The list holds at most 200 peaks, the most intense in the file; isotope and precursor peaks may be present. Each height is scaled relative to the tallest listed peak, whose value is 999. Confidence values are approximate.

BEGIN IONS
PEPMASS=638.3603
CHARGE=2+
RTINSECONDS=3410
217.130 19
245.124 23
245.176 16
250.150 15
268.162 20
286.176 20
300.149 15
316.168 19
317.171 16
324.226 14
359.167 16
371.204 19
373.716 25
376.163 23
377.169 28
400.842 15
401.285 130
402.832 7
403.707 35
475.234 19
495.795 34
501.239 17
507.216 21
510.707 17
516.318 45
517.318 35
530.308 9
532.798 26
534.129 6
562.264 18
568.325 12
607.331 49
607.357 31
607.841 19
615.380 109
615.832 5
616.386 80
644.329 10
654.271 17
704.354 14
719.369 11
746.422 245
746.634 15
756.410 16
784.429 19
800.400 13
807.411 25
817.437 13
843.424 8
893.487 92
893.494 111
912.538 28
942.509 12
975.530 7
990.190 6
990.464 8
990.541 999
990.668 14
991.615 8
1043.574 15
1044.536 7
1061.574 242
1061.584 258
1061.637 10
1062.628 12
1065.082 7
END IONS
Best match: TIAPFMVDLLR
Certainty: 99%
Monoisotopic mass: 1274.7057 Da
Intensity explained: 64%
Backbone bonds with an ion: 7 of 10
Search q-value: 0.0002
Protein match: Short chain dehydrogenase (CCNA_01728, A0A0H3C836)
Specificity: one end was not made by the enzyme
Peak assignments: 401.285 -> y3, 516.318 -> y4, 615.380 -> y5, 746.422 -> y6, 373.716 -> y6++, 893.494 -> y7, 990.541 -> y8, 1061.584 -> y9, 286.176 -> b3, 1043.574 -> y9-H2O, 268.162 -> b3-H2O, 316.168 -> int APF, 475.234 -> int PFMV, 616.386 -> y5 isotope

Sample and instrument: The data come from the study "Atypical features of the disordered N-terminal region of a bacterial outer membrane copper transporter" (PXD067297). The sample was obtained from Caulobacter vibrioides NA1000. Sample conditions: strain: NA1000; medium: PYE. Protein cleavage by trypsin. Spectra from timsTOF Pro.